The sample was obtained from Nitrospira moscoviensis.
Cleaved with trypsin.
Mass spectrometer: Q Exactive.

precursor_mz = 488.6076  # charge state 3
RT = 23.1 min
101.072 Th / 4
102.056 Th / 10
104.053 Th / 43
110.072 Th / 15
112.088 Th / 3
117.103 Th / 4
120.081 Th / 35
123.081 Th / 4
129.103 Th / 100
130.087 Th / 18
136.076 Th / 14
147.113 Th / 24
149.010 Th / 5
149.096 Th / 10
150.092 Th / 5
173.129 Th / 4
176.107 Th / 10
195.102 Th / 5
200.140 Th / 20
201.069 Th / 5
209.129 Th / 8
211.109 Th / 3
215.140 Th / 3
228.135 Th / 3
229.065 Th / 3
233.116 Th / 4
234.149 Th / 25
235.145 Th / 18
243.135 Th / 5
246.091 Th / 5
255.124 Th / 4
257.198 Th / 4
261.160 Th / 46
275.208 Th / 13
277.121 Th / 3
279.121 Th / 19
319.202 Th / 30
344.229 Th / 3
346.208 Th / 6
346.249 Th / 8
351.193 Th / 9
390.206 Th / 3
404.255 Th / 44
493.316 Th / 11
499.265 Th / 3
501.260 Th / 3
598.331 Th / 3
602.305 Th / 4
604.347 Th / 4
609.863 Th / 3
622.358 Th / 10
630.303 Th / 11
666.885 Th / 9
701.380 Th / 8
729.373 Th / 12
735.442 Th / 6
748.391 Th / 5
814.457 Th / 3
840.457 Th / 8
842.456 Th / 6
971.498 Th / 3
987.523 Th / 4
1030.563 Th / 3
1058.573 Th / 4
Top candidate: MNVREVLEFAKK, 99%
Monoisotopic mass: 1462.7966 Da; Error: +3.0 ppm; Intensity explained: 50%; Cleavages seen: 10 of 11; Source protein: Glutamine synthetase (glnA, A0A0K2G9R8); Protein positions: 1-12; Species: Nitrospira moscoviensis; Measured neutral mass: 1462.801 Da
Ion assignments: 147.11 (y_1+); 275.21 (y_2+); 346.25 (y_3+); 493.32 (y_4+); 622.36 (y_5+); 735.44 (y_6+); 609.86 (y_10++); 666.89 (y_11++); 246.09 (b_2+); 501.26 (b_4+); 630.30 (b_5+); 729.37 (b_6+); 842.46 (b_7+); 971.50 (b_8+); 129.10 (y_1-H2O+); 130.09 (y_1-NH3+); 257.20 (y_2-H2O+); 604.35 (y_5-H2O+); 229.07 (b_2-NH3+); 602.31 (a_5+); 701.38 (a_6+); 814.46 (a_7+); 390.21 (int. LEF); 499.27 (int. NVRE); 102.06 (immonium E); 104.05 (immonium M); 112.09 (immonium R-NH3); 120.08 (immonium F)